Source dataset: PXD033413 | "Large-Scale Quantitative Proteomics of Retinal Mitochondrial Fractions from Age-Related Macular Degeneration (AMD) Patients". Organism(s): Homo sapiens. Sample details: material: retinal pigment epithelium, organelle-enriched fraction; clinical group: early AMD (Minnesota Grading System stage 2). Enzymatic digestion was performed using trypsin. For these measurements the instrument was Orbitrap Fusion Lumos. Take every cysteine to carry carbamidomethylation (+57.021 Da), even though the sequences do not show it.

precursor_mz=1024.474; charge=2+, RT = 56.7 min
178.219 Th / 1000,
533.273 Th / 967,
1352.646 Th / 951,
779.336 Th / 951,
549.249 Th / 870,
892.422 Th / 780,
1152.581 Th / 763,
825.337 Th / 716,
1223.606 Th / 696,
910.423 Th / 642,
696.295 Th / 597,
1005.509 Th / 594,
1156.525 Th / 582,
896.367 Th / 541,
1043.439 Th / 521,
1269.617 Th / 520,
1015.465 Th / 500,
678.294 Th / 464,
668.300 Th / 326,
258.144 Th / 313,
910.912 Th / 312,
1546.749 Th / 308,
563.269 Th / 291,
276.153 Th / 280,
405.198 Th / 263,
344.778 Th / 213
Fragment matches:
276.153	y2
405.198	y3
549.249	y5
678.294	y6
779.336	y7
892.422	y8
1005.509	y9
1152.581	y10
1223.606	y11
1352.646	y12
1546.749	y14
910.423	y17^2
696.295	b7
825.337	b8
896.367	b9
1043.439	b10
1156.525	b11
1269.617	b12
258.144	a3
668.300	a7
1015.465	prec-H2O^2
Likeliest peptide: VEGTDGHEAFLLTEGSEEK
ID confidence: 99%
PTMs: none | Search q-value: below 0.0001 | From protein: Mitofusin-2 (MFN2, O95140) | Residues: 136-154